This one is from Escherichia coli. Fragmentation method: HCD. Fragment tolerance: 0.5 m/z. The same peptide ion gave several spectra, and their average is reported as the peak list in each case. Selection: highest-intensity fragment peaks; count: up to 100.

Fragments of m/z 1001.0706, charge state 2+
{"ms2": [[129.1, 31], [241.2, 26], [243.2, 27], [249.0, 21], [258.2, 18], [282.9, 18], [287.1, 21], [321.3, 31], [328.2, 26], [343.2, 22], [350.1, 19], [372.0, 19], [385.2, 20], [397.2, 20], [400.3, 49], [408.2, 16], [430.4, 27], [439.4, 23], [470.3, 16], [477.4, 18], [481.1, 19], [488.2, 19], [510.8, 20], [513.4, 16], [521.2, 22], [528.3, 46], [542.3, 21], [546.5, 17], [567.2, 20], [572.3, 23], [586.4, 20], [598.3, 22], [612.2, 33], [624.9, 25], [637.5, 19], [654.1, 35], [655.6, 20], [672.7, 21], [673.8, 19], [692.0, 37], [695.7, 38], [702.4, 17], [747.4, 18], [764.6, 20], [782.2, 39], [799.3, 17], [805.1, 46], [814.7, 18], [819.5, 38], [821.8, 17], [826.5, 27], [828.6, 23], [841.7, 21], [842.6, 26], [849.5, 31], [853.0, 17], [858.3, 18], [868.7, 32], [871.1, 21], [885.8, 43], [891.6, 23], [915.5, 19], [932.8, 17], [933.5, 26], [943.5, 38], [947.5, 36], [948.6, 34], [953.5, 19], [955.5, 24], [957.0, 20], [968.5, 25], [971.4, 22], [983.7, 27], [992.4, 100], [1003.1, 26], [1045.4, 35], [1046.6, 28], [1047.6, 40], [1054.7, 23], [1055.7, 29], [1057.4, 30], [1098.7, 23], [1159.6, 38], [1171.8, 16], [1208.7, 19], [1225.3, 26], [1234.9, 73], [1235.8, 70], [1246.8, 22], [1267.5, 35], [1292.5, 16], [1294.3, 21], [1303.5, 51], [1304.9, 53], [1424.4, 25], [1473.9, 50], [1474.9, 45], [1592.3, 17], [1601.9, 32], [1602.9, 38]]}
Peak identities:
ion	m/z
y1-H2O	129.1
b3	287.1
y3	321.3
b4	400.3
y4	408.2
y5	521.2
b6	528.3
y9	819.5
b10	842.6
y20++	858.3
y11	947.5
b11	955.5
p-H2O++	992.4
y12	1046.6
b12	1054.7
y13	1159.6
y14	1246.8
y17	1473.9
y17 isotope	1474.9
y19	1601.9
y19 isotope	1602.9
Proposed peptides:
  KSAIGAGLGSLVGAGIGALSSSK (very high, 99%)
Modified residues: none
Formula: C86H153N25O29
Matched intensity: 26%
Bonds covered: 11 of 22